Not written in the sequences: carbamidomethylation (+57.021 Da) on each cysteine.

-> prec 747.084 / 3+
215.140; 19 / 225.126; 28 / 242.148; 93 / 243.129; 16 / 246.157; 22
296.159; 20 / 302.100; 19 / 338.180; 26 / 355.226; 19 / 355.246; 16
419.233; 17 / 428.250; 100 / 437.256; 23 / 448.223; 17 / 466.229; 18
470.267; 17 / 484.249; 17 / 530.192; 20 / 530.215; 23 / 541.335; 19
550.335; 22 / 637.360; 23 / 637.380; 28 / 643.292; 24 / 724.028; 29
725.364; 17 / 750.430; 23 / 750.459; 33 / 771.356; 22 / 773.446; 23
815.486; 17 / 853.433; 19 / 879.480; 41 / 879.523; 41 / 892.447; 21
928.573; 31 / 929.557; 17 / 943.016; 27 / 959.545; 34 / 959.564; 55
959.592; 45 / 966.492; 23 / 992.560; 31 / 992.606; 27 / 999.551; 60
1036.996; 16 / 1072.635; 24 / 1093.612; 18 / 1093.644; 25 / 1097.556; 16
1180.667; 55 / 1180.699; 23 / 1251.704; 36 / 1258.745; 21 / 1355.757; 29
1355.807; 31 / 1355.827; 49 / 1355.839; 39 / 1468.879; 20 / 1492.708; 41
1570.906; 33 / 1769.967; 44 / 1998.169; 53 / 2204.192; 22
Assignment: LQLDGEDLPSVLPAHLIPPSK
Confidence: almost certain, 99%
Modified residues: none
Molecular formula: C102H167N25O31
Theoretical neutral mass: 2238.2260 Da
Intensity explained: 32%
Bonds covered: 10 of 20
From protein: Receptor Mediated Endocytosis (D915_007309, A0A4E0R247)
Protein positions: 510-530
Organism: Fasciola hepatica
Precursor neutral mass: 2238.230 Da
What each peak is: 225.126 b(2)-NH3 | 242.148 b(2) | 302.100 internal DGE | 428.250 y(4) | 470.267 b(4) | 541.335 y(5) | 637.380 y(6)-NH3 | 771.356 b(7) | 943.016 y(18)(2+) | 959.564 y(9) | 999.551 y(19)(2+) | 1072.635 y(10) | 1258.745 y(12) | 1355.807 y(13) | 1468.879 y(14) | 1769.967 y(17)

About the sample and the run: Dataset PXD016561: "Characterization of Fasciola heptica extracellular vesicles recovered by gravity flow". The sample was sourced from Fasciola hepatica. Sample details: material: extracellular vesicles from excretory-secretory products; time: adult stage, 5 h culture; extract: gravity flow dialysis isolation. Enzyme: trypsin.